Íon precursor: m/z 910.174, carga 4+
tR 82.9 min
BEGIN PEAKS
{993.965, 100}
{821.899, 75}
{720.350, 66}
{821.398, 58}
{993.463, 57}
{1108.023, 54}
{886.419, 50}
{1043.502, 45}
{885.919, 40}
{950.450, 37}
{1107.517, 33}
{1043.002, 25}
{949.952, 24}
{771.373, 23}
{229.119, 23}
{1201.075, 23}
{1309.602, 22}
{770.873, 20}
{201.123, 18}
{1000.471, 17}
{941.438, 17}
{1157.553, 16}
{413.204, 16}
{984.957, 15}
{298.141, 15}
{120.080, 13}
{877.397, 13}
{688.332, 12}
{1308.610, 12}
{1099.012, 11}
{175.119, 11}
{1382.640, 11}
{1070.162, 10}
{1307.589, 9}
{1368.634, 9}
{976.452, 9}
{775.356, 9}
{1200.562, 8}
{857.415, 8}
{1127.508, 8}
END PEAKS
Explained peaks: y(1) +R (175.119), y(6) (688.332), y(7) +S (775.356), y(9) +PQ (1000.471), y(13)^2 (720.350), y(14)^2 +T (770.873), y(15)^2 +T (821.398), y(16)^2 +E (885.919), y(17)^2 +Q (949.952), y(18)^2 +S (993.463), y(19)^2 +V (1043.002), y(20)^2 +E (1107.517), y(22)^2 +SV (1200.562), y(24)^2 +SE (1308.610), b(2) +VE (229.119), y(16)-17^2 (877.397), y(17)-17^2 (941.438), y(18)-17^2 (984.957), y(20)-17^2 (1099.012), b(4)-18 (413.204), b(8)-18 (857.415), b(12)-18 (1307.589), a(2) (201.123), PEA internal (298.141), F immonium (120.080), y(14)^2 iso1 (771.373), y(15)^2 iso1 (821.899), y(16)^2 iso1 (886.419), y(17)^2 iso1 (950.450), y(18)^2 iso1 (993.965), y(19)^2 iso1 (1043.502), y(20)^2 iso1 (1108.023)
Peptide: VETTPEAFFSESVEVSQETTPGREPQSPSEAER
Conf.: fairly confident, 90%
Mods: none
Elemental formula: C154H237N41O61
Explained intensity: 90%
Cleavages seen: 15 of 32
Protein: N-acyl-phosphatidylethanolamine-hydrolyzing phospholipase D family protein (TGME49_320490, A0A125YX08)
Measured neutral mass: 3636.667 Da
Residues the ladder does not order: V1-E2, T3-F9, S10-E11, S12-V13, P21-E24, P25-Q26, P28-E32

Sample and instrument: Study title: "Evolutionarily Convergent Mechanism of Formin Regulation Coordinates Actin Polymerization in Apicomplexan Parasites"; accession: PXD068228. Sample from Toxoplasma gondii ME49. The protease here was trypsin. Recorded on Orbitrap Eclipse.